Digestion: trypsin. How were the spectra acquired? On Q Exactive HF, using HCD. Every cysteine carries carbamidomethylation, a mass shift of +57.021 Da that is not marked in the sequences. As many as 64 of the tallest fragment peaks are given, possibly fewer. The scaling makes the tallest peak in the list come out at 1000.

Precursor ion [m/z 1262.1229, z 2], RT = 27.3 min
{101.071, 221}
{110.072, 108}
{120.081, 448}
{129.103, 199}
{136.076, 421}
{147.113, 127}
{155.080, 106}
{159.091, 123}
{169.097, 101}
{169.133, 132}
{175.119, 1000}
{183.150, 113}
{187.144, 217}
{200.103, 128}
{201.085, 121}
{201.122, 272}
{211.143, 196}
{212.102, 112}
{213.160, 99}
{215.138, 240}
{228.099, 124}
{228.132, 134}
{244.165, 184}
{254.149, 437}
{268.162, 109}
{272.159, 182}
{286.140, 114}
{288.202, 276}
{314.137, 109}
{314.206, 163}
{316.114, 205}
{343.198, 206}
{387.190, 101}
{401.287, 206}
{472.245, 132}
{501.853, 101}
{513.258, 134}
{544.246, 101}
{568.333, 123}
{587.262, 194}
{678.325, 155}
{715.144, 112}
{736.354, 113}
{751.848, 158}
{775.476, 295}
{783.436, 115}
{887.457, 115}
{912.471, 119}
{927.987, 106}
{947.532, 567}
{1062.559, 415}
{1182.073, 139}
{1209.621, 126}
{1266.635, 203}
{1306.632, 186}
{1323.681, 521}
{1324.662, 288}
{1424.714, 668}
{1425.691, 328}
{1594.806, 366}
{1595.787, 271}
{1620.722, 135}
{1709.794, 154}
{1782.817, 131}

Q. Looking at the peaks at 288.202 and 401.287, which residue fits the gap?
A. They sit 113.085 apart, and that matches leucine or isoleucine (L/I) (residue mass 113.084).

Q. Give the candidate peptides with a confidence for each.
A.
  GTIAEDLNDGLTGGFN[+0.9840]GDNFLLIR | 0.99

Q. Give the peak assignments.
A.
* 175.119 = y1
* 1424.714 = y13
* 947.532 = y8
* 1323.681 = y12
* 120.081 = imm. F
* 254.149 = b3-H2O
* 1062.559 = y9
* 1594.806 = y15
* 775.476 = y6
* 288.202 = y2
* 215.138 = internal TI
* 187.144 = internal TI-CO
* 343.198 = b4
* 401.287 = y3
* 316.114 = internal AED
* 1266.635 = y11
* 587.262 = b6
* 1306.632 = y12-NH3
* 244.165 = a3
* 272.159 = b3
* 228.132 = internal LN
* 472.245 = b5
* 1209.621 = y10
* 201.085 = internal AE
* 286.140 = internal DGL

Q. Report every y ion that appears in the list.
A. y1, y2, y3, y6, y8, y9, y10, y11, y12, y13 and y15.